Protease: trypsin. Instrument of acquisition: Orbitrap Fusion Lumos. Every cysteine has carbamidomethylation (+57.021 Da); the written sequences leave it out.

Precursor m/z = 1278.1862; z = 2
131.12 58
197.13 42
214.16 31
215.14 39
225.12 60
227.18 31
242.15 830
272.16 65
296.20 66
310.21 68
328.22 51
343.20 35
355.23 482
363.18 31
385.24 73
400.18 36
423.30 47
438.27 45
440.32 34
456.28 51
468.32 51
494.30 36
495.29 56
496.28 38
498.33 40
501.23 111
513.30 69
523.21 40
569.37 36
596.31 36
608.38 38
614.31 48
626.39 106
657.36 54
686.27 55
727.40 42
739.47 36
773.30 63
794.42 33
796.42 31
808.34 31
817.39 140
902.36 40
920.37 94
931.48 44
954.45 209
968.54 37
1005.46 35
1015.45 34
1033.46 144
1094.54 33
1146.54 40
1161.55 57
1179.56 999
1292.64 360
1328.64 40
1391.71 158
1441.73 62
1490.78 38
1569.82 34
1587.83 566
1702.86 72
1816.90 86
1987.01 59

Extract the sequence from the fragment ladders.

The precursor at m/z 1278.1862 with charge 2+ has a neutral mass of 2554.358 Da.

For the y series, read from the C-terminus and start from water plus a proton (19.018):
y? 494.30: +475.28 = residues not identified by this step
y? 657.36: +163.06 = Y
y? 817.39: +160.03 = C(+57.02)
y? 954.45: +137.06 = H
y? 1179.56: +225.11 = possibly P + Q (order not shown)
y? 1292.64: +113.08 = L/I
y? 1391.71: +99.07 = V
y? 1490.78: +99.07 = V
y? 1587.83: +97.05 = P
y? 1702.86: +115.03 = D
y? 1816.90: +114.04 = N
y? 1987.01: +170.11 = possibly A + V, or G + L/I (order not shown)
From the last y ion to the whole peptide (MH+): 568.36 = residues not identified by this step

b-ion series, N-terminus onward, starting at 1.007 (a proton):
b2 242.15: +241.14 = possibly L/I + Q (order not shown)
b3 355.23: +113.08 = L/I
b4 468.32: +113.09 = L/I
b5 569.37: +101.05 = T
b6 626.39: +57.02 = G
b7 739.47: +113.08 = L/I
b9 968.54: +229.07 = possibly D + N (order not shown)

The steps fix (241.14 Da)LLTGLNDPVVL(225.11 Da)HCY(475.28 Da), where a mass stands for residues that they leave open. L is written for L/I.

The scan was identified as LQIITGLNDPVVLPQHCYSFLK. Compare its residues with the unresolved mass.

LQ weighs 241.143, for the gap of 241.14.
PQ weighs 225.111, for the gap of 225.11.
SFLK weighs 475.279, for the gap of 475.28.
Whole peptide: calculated 2554.362 Da, measured 2554.358.

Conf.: 99%
Fragment assignments: 494.30 -> y4+; 657.36 -> y5+; 817.39 -> y6+; 954.45 -> y7+; 1179.56 -> y9+; 1292.64 -> y10+; 1391.71 -> y11+; 1490.78 -> y12+; 1587.83 -> y13+; 794.42 -> y13++; 1702.86 -> y14+; 1816.90 -> y15+; 1987.01 -> y17+; 242.15 -> b2+; 355.23 -> b3+; 468.32 -> b4+; 569.37 -> b5+; 626.39 -> b6+; 739.47 -> b7+; 968.54 -> b9+; 1161.55 -> y9-H2O+; 1569.82 -> y13-H2O+; 225.12 -> b2-NH3+; 608.38 -> b6-H2O+; 214.16 -> a2+; 440.32 -> a4+; 197.13 -> int PV; 215.14 -> int IT; 227.18 -> int II; 272.16 -> int ITG; 296.20 -> int PVV; 310.21 -> int VLP; 328.22 -> int IIT; 363.18 -> int PQH; 385.24 -> int IITG; 400.18 -> int GLND; 438.27 -> int VLPQ; 456.28 -> int QIIT; 523.21 -> int PQHC; 686.27 -> int PQHCY; 773.30 -> int PQHCYS